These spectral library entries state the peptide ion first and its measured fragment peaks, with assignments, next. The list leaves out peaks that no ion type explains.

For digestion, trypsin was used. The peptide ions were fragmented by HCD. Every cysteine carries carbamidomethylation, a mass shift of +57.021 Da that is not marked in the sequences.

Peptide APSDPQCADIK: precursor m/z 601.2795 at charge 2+
129.1021 ... 60 y(1)-H2O
130.0861 ... 12 y(1)-NH3
141.1024 ... 47 a(2)
147.1130 ... 40 y(1)
157.0967 ... 10 int PS-CO
169.0974 ... 35 b(2)
185.0928 ... 13 int PS
226.1184 ... 16 int PQ
260.1973 ... 32 y(2)
282.1080 ... 14 int PSD-H2O
300.1184 ... 30 int PSD
347.0996 ... 10 int CAD
371.1556 ... 17 b(4)
386.1490 ... 9 int PQC
416.2038 ... 21 y(7) 2+
565.7618 ... 23 y(10) 2+
572.2132 ... 30 int PQCAD
606.2906 ... 18 y(5)
813.3865 ... 7 y(7)-H2O
831.4018 ... 100 y(7)
942.3503 ... 9 b(9)
946.4242 ... 20 y(8)
1033.4586 ... 40 y(9)
Confidence in the match: 99%